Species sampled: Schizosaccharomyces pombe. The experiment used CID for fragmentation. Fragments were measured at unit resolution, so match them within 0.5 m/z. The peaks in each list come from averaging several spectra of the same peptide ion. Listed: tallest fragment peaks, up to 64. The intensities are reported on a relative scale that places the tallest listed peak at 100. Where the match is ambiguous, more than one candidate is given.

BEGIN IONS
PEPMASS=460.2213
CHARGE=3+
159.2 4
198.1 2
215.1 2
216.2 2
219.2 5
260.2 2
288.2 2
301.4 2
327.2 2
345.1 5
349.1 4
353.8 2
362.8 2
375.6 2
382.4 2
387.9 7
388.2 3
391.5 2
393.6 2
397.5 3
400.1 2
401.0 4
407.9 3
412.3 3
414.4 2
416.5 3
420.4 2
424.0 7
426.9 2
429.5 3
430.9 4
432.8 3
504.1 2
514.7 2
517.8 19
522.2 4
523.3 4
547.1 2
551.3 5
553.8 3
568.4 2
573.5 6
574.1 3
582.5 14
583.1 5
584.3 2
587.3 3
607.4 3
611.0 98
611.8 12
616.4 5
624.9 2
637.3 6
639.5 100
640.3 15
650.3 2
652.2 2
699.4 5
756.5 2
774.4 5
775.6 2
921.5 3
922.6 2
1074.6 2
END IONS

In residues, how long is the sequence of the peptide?
12 residues long.

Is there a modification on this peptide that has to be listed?
None to report.

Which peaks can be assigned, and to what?
b2 (159.2); b3-H2O (198.1); b4-H2O (327.2); b4 (345.1); y6 2+ (387.9); y8 2+ (517.8); y4 (522.2); y9 2+ (582.5); b6-H2O (587.3); y10 2+ (611.0); y5 (637.3); y11 2+ (639.5); y6 (774.4); y6 isotope (775.6); y7 (921.5); y7 isotope (922.6)

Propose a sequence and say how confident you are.
TGGEIFHDMMLK (almost certain)

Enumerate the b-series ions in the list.
b2 and b4.

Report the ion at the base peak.
m/z 639.5: y11 2+, the last 11 residues (GGEIFHDMMLK), charge 2+.

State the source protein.
Acetolactate synthase, mitochondrial (ilv1, P36620), residues 88 to 99.

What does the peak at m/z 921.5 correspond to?
What appears at m/z 921.5 is y7, namely the last 7 residues (FHDMMLK), charge 1+.